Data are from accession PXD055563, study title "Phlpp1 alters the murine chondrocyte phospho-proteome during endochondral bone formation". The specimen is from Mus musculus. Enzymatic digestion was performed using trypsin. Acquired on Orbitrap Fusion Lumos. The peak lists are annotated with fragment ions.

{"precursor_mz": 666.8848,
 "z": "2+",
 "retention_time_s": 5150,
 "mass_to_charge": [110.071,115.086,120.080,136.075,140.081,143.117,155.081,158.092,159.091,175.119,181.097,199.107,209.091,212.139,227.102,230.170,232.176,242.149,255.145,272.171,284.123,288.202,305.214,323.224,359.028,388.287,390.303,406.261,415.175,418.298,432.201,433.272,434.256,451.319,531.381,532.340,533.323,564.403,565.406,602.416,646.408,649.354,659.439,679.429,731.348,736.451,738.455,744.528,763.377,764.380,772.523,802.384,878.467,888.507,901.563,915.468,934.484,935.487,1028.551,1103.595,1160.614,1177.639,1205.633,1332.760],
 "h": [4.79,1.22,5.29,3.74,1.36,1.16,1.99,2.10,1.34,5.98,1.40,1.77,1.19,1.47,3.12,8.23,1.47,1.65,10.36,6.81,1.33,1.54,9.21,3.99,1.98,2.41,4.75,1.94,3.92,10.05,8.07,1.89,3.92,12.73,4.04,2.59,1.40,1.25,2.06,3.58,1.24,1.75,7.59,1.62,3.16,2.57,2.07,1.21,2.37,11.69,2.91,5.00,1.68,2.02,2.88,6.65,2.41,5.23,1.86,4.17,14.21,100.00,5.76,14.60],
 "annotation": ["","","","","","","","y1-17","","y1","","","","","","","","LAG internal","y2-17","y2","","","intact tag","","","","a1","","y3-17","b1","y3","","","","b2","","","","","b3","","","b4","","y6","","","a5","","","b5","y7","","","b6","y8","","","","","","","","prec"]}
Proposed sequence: (tmtpro)-LLAGIEC(cam)PR (very strong)
Monoisotopic mass: 1331.7556 Da
Precursor error: -0.4 ppm
Share of listed intensity explained: 32%
Cleavages seen: 8 of 8
Organism: Mus musculus
Observed mass: 1331.755 Da
Specificity: one end was not made by the enzyme
Order not fixed by the main ion series: none